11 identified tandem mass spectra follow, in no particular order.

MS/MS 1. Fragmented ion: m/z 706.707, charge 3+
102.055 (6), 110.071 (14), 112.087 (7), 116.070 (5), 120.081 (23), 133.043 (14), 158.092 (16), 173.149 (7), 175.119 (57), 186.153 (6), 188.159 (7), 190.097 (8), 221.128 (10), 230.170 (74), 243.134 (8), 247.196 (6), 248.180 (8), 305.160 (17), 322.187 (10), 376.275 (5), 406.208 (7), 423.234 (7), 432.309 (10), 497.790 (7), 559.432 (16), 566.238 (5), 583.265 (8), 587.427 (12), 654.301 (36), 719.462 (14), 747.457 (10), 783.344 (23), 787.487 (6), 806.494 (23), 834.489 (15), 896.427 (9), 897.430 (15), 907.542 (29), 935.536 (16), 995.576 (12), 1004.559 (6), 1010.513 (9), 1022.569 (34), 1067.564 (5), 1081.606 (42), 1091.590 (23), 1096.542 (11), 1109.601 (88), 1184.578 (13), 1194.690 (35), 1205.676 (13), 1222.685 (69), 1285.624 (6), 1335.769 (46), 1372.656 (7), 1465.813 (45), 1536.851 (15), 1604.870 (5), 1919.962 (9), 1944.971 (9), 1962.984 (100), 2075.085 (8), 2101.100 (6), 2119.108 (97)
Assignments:
102.055  imm E
112.087  imm R-NH3
120.081  imm F
133.043  imm C(cam)
158.092  y1-NH3
175.119  y1
230.170  whole tag
243.134  int LE
305.160  y2-NH3
322.187  y2
406.208  y3-NH3
423.234  y3
559.432  a1
566.238  y4-NH3
583.265  y4
587.427  b1
654.301  y5
719.462  a2
747.457  b2
783.344  y6
806.494  a3
834.489  b3
896.427  y7
907.542  a4
935.536  b4
1004.559  b5-H2O
1022.569  b5
1081.606  a6
1091.590  b6-H2O
1096.542  y9
1109.601  b6
1194.690  a7
1222.685  b7
1335.769  b8
Peptide: [+229.1629]-K[+229.1629]C[+57.0215]STSSLLEAC[+57.0215]TFR
Certainty: 99%
Share of listed intensity explained: 63%

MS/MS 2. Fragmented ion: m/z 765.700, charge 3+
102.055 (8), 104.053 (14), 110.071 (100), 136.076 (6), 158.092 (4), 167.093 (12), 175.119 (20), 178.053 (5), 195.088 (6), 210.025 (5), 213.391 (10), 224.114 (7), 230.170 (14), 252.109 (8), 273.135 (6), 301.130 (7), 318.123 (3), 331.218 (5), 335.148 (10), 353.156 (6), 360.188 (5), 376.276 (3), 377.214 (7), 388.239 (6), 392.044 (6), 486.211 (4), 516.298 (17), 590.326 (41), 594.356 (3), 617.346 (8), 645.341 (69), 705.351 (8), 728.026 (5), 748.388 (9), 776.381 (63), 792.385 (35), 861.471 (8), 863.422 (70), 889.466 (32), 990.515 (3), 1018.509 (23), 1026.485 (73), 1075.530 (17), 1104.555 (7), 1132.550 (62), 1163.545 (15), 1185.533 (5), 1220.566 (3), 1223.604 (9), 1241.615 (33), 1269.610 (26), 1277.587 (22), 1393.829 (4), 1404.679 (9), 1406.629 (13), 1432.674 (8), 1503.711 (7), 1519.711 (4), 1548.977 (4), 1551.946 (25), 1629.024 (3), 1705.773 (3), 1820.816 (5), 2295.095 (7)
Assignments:
102.055  imm E
104.053  imm M
110.071  imm H
136.076  imm Y
158.092  y1-NH3
167.093  int GH-CO
175.119  y1
195.088  int GH
230.170  whole tag
252.109  int GGH
273.135  int HY-CO
301.130  int HY
331.218  b1
360.188  y3-NH3
377.214  y3
388.239  b2
516.298  b3
590.326  y5
617.346  a4
645.341  b4
705.351  y6
748.388  a5
776.381  b5
792.385  y7
861.471  a6
863.422  y8
889.466  b6
990.515  a7
1018.509  b7
1026.485  y9
1075.530  b8
1104.555  a9
1132.550  b9
1163.545  y10
1220.566  y11
1241.615  a10
1269.610  b10
1277.587  y12
1404.679  a11
1406.629  y13
1432.674  b11
1503.711  b12
1519.711  y14
1705.773  b14
2295.095  precursor
Peptide: [+229.1629]-TGQEMIEGGHYASDNVTTR
Certainty: 99%
Share of listed intensity explained: 88%

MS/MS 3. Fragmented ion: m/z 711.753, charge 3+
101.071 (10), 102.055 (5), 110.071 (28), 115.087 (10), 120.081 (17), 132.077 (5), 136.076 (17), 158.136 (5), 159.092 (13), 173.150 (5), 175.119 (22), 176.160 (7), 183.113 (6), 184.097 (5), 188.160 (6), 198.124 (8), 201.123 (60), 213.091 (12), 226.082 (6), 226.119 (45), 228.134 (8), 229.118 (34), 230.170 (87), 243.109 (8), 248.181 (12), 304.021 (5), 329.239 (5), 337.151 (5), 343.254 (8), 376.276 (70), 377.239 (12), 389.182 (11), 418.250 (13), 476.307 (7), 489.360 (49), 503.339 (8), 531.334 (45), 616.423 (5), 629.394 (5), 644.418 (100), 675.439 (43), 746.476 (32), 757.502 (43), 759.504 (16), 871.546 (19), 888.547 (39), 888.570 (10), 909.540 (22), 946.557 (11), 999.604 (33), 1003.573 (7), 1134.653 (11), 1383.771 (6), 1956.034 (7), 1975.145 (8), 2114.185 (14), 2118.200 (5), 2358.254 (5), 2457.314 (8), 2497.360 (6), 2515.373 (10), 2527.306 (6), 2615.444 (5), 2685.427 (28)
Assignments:
101.071  imm Q
136.076  imm Y
159.092  imm W
198.124  int QP-CO
226.119  int QP
228.134  int IN
230.170  whole tag
243.109  int NQ
376.276  y1
389.182  int PQY
418.250  b2
489.360  y2
503.339  a3
531.334  b3
616.423  a4
644.418  b4
675.439  y3
746.476  y4
757.502  b5
871.546  b6
909.540  y5
999.604  b7
1134.653  y7
Peptide: [+229.1629]-STLLINQPQYAWLK[+229.1629]
Certainty: 99%
Share of listed intensity explained: 59%

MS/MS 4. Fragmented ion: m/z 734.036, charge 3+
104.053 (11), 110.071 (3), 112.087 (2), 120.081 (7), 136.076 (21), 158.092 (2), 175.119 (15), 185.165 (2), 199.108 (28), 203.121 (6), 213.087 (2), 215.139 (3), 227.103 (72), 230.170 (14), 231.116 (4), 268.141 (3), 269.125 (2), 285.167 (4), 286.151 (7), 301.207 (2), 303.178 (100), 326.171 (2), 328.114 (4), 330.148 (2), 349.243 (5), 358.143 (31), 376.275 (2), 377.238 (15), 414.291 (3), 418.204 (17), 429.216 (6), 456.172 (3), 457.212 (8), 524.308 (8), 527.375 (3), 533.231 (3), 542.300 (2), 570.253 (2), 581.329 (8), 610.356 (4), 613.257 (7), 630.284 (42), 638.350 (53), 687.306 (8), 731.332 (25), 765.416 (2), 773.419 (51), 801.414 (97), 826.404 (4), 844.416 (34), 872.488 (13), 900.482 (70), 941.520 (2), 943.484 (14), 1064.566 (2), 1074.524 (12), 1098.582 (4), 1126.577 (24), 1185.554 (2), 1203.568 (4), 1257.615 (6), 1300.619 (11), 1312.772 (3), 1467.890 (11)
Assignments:
104.053  imm M
112.087  imm R-NH3
120.081  imm F
136.076  imm Y
158.092  y1-NH3
175.119  y1
199.108  int TP
203.121  int MV-CO
213.087  int PD
215.139  int LT
227.103  int PE
230.170  whole tag
231.116  int MV
285.167  y2-H2O
286.151  y2-NH3
303.178  y2
326.171  int VPE
328.114  int PDD
349.243  a1
358.143  int PEM
377.238  b1
418.204  y3
456.172  int PDDQ
457.212  int VPEM
524.308  b2
533.231  y4
581.329  b3
610.356  a4
613.257  y5-NH3
630.284  y5
638.350  b4
731.332  y6
773.419  a5
801.414  b5
826.404  y7-H2O
844.416  y7
872.488  a6
900.482  b6
943.484  y8
1074.524  y9
1098.582  a8
1126.577  b8
1185.554  y10-H2O
1203.568  y10
1257.615  b9
1300.619  y11
Peptide: [+229.1629]-FFGGYVPEMVLTPDDQR
Certainty: 99%
Share of listed intensity explained: 94%

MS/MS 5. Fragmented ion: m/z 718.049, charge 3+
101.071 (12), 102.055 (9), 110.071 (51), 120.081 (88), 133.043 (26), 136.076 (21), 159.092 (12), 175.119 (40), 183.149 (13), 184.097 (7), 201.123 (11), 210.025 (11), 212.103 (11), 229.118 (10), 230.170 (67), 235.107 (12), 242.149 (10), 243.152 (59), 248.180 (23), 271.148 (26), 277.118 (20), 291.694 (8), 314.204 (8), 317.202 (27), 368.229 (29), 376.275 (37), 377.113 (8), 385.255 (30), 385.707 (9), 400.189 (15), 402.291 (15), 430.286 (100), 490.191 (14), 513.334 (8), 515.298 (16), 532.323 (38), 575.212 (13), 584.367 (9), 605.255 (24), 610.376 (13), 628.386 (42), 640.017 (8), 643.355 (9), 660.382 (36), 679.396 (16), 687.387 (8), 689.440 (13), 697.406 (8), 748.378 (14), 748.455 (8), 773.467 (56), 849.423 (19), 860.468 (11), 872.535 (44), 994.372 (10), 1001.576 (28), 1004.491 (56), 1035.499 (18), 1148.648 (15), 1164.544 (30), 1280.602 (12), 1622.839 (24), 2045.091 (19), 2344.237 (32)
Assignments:
101.071  imm Q
102.055  imm E
120.081  imm F
133.043  imm C(cam)
175.119  y1
201.123  int EV-CO
229.118  int EV
230.170  whole tag
242.149  int IQ
277.118  int FE
317.202  b1
368.229  y3-NH3
377.113  int C[+57.0215]TD
385.255  y3
402.291  a2
430.286  b2
515.298  y4-NH3
532.323  y4
575.212  int PTC[+57.0215]TD
610.376  b4-H2O
628.386  b4
643.355  y5-NH3
660.382  y5
773.467  y6
872.535  y7
1001.576  y8
1004.491  b7
1148.648  y9
1280.602  b9
Peptide: [+229.1629]-SIPTC[+57.0215]TDFEVIQFPLR
Certainty: 99%
Share of listed intensity explained: 59%

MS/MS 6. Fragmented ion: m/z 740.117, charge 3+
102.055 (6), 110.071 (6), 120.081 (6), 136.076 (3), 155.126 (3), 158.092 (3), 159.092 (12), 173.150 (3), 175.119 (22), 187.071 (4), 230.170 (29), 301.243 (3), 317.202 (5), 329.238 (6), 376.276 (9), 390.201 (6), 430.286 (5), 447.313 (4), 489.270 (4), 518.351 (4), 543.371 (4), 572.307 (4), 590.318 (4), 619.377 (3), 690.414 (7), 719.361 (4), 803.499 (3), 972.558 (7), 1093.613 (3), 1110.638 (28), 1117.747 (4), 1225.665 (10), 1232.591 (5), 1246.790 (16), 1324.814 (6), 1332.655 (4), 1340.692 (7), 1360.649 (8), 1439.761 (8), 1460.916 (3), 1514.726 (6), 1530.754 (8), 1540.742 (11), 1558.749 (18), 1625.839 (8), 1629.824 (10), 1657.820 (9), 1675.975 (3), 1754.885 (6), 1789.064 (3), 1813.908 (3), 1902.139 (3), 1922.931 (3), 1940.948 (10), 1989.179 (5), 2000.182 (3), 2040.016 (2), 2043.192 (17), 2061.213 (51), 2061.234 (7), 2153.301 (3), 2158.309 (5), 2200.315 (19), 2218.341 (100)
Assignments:
102.055  imm E
158.092  y1-NH3
175.119  y1
230.170  whole tag
317.202  b1
430.286  b2
543.371  b3
972.558  b7
1117.747  y5
1246.790  y6
1675.975  y10
1789.064  y11
1902.139  y12
2218.341  precursor
Peptide: [+229.1629]-SLLSNLDEVK[+229.1629]K[+229.1629]ER
Certainty: 90%
Share of listed intensity explained: 35%

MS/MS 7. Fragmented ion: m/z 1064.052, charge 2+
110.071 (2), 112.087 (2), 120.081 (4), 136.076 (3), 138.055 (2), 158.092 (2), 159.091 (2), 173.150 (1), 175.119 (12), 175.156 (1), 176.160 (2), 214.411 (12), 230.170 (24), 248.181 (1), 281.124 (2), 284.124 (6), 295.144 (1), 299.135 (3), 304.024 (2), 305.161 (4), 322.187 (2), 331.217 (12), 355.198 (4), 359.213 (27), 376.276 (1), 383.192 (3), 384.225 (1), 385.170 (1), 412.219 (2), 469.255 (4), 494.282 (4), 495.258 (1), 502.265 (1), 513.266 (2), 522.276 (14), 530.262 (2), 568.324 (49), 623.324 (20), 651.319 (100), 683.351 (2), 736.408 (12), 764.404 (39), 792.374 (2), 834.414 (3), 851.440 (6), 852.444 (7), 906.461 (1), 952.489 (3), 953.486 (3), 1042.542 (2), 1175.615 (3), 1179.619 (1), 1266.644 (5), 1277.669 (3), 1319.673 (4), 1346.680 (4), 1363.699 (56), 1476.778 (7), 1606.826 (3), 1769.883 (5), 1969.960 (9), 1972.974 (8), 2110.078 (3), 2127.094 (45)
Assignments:
112.087  imm R-NH3
120.081  imm F
136.076  imm Y
158.092  y1-NH3
175.119  y1
230.170  whole tag
281.124  int PSN-H2O
284.124  int PAD
295.144  int FF
299.135  int PSN
305.161  y2-NH3
322.187  y2
331.217  a1
359.213  b1
383.192  int PADV
385.170  int TPAD
412.219  int IPSN
469.255  y3
494.282  a2
513.266  int PSNLT
522.276  b2
530.262  int PADVF
568.324  y4
623.324  a3
651.319  b3
683.351  y5
736.408  a4
764.404  b4
834.414  y7-NH3
851.440  y7
952.489  y8
953.486  y8 iso1
1175.615  b8
1179.619  y10
1266.644  y11
1346.680  y12-NH3
1363.699  y12
1476.778  y13
2127.094  precursor
Peptide: [+229.1629]-EYEIPSNLTPADVFFR
Certainty: 99%
Share of listed intensity explained: 86%

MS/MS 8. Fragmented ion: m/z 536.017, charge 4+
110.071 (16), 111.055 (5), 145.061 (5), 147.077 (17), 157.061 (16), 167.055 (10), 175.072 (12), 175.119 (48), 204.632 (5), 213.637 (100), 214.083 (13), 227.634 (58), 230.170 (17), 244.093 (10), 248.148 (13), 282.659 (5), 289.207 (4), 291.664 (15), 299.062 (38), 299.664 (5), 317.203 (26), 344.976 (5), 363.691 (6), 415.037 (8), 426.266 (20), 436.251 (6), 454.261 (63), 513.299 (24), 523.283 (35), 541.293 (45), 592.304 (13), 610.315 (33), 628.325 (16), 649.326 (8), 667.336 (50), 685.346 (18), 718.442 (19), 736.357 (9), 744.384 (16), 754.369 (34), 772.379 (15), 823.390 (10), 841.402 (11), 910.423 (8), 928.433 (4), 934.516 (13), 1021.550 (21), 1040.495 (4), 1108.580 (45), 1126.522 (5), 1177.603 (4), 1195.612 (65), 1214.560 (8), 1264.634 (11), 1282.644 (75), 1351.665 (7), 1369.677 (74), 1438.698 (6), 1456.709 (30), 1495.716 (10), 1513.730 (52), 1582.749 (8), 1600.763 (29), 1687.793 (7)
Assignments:
110.071  imm H
145.061  int SG
147.077  int SS-CO
157.061  int SS-H2O
175.072  int SS
175.119  y1
227.634  b2^2
230.170  whole tag
289.207  a1
317.203  b1
426.266  a2
436.251  b2-H2O
454.261  b2
513.299  a3
523.283  b3-H2O
541.293  b3
610.315  b4-H2O
628.325  b4
667.336  b5-H2O
685.346  b5
718.442  y4
744.384  a6
754.369  b6-H2O
772.379  b6
841.402  b7-H2O
928.433  b8-H2O
934.516  y6
1021.550  y7
1108.580  y8
1177.603  y9-H2O
1195.612  y9
1264.634  y10-H2O
1282.644  y10
1351.665  y11-H2O
1369.677  y11
1438.698  y12-H2O
1456.709  y12
1495.716  y13-H2O
1513.730  y13
1582.749  y14-H2O
1600.763  y14
1687.793  y15
Peptide: [+229.1629]-SHSSGSSSSSSSEAK[+229.1629]DR
Certainty: 99%
Share of listed intensity explained: 78%

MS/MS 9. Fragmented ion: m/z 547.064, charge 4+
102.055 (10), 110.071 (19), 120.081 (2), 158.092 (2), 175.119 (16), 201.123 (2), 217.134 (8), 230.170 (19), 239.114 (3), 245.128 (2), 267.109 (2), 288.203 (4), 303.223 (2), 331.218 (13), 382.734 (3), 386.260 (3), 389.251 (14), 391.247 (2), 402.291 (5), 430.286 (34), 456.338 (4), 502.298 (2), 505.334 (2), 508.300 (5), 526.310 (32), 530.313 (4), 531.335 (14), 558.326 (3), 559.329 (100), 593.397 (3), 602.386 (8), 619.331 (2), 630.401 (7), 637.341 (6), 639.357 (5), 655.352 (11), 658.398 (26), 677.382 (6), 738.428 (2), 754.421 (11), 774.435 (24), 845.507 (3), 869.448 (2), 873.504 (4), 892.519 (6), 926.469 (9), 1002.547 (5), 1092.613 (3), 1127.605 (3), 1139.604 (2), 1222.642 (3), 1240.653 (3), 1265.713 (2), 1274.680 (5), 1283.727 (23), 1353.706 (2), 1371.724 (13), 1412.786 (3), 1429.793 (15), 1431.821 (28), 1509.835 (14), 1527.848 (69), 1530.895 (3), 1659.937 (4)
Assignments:
102.055  imm E
110.071  imm H
120.081  imm F
158.092  y1-NH3
175.119  y1
217.134  int PF-CO
230.170  whole tag
239.114  int HT
245.128  int PF
267.109  int EH
288.203  y2
303.223  a1
331.218  b1
389.251  y3
402.291  a2
430.286  b2
505.334  int FK[+229.1629]
508.300  y4-H2O
526.310  y4
530.313  int K[+229.1629]GD
531.335  a3
559.329  b3
602.386  int PFK[+229.1629]
630.401  a4
637.341  y5-H2O
655.352  y5
658.398  b4
677.382  int FK[+229.1629]GD
754.421  y6
774.435  int PFK[+229.1629]GD
869.448  y7
873.504  int PFK[+229.1629]GDV
926.469  y8
1265.713  y9-H2O
1283.727  y9
1412.786  y10-H2O
1431.821  b9
1509.835  y11-H2O
1527.848  y11
1530.895  b10
1659.937  b11
Peptide: [+229.1629]-TVEVPFK[+229.1629]GDVEHTIR
Certainty: 99%
Share of listed intensity explained: 86%

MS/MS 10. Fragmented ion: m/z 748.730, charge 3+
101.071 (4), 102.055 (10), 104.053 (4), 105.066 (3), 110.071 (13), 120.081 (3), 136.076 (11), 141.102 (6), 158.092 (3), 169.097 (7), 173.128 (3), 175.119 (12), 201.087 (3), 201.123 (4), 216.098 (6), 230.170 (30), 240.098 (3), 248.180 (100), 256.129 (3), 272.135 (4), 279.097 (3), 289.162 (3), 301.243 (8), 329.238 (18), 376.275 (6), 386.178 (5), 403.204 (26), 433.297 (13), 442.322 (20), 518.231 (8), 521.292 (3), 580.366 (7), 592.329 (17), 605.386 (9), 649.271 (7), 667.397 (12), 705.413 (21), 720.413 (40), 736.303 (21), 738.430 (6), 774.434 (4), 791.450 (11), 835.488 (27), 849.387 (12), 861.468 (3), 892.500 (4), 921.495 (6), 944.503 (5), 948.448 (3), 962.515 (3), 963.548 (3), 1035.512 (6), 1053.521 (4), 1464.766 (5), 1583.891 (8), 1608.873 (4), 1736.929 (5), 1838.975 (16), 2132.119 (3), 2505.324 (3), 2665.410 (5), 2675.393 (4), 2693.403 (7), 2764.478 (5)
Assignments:
102.055  imm E
120.081  imm F
230.170  whole tag
256.129  int PAS
376.275  y1
433.297  y2
521.292  b3
580.366  y3
592.329  b4
667.397  y4
705.413  b5
738.430  y5
774.434  b6-H2O
835.488  y6
963.548  y8
1035.512  b8-H2O
1053.521  b8
Peptide: [+229.1629]-GFSAISC[+57.0215]TVEGAPASFGK[+229.1629]
Certainty: 99%
Share of listed intensity explained: 27%

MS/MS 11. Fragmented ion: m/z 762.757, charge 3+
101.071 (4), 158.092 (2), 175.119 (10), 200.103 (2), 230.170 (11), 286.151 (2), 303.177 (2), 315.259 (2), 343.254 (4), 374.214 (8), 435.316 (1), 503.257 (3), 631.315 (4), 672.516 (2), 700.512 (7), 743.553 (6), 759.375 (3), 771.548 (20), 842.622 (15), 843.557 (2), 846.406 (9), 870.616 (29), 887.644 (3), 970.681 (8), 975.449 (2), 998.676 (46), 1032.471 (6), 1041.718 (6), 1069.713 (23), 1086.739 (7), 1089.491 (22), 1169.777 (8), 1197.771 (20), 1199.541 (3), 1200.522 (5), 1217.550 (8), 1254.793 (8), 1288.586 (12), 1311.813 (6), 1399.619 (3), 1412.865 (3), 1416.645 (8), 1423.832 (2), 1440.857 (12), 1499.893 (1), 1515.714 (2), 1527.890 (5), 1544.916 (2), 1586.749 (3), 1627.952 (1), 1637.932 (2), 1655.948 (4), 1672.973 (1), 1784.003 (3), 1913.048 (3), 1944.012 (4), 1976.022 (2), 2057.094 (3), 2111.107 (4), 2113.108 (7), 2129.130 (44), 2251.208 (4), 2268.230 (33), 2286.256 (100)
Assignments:
101.071  imm Q
158.092  y1-NH3
175.119  y1
200.103  int QA
230.170  whole tag
286.151  y2-NH3
303.177  y2
315.259  a1
343.254  b1
374.214  y3
503.257  y4
631.315  y5
672.516  a2
700.512  b2
743.553  a3
759.375  y6
771.548  b3
842.622  a4
846.406  y7
870.616  b4
970.681  a5
975.449  y8
998.676  b5
1032.471  y9
1041.718  a6
1069.713  b6
1089.491  y10
1169.777  a7
1197.771  b7
1199.541  y11-H2O
1200.522  y11-NH3
1217.550  y11
1254.793  b8
1288.586  y12
1311.813  b9
1399.619  y13-NH3
1412.865  a10
1416.645  y13
1423.832  b10-NH3
1440.857  b10
1499.893  a11
1515.714  y14
1527.890  b11
1586.749  y15
1627.952  a12
1637.932  b12-H2O
1655.948  b12
1784.003  b13
1913.048  b14
1944.012  y16
2286.256  precursor
Peptide: [+229.1629]-LK[+229.1629]AVQAQGGESQQEAQR
Certainty: 99%
Share of listed intensity explained: 81%

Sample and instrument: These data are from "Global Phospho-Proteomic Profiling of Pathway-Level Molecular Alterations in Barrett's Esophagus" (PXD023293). The sample was prepared from Homo sapiens. Proteolysis: trypsin. Data acquired on Q Exactive HF-X. Peaks come from MaxQuant's processed lists, in which most multiply charged fragments are given as 1+.